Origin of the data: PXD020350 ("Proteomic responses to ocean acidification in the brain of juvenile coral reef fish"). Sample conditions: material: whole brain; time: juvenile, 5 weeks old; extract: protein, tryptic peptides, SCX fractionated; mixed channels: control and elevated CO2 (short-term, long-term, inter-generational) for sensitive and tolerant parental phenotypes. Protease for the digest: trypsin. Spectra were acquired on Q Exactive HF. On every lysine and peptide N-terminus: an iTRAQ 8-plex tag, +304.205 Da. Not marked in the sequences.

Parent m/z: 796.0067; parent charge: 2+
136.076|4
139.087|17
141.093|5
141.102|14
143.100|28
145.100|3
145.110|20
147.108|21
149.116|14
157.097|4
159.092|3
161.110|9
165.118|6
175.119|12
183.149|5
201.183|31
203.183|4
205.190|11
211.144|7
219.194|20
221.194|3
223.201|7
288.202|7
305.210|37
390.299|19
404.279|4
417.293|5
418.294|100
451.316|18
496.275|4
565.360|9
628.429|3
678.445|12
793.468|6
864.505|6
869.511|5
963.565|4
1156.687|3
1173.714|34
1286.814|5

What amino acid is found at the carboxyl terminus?
Lysine, written K.

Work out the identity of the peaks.
y_1 451.32; y_2 565.36; y_3 678.45; y_4 793.47; y_5 864.51; y_6 963.57; y_8 1173.71; b_1 418.29; b_3 628.43; y_8-NH3 1156.69; a_1 390.30; internal-PL-CO 183.15; internal-PL 211.14; internal-PLVAD 496.28; cleaved tag 305.21

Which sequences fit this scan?
IPLVADLNK
Reliability: 0.99
Runners-up: none close

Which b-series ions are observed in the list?
b1 and b3.

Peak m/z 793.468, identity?
What appears at m/z 793.468 is y_4, namely the last 4 residues (DLNK), charge 1+.

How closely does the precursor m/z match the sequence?
The m/z should be 796.0056 in theory, so the error is +1.4 ppm.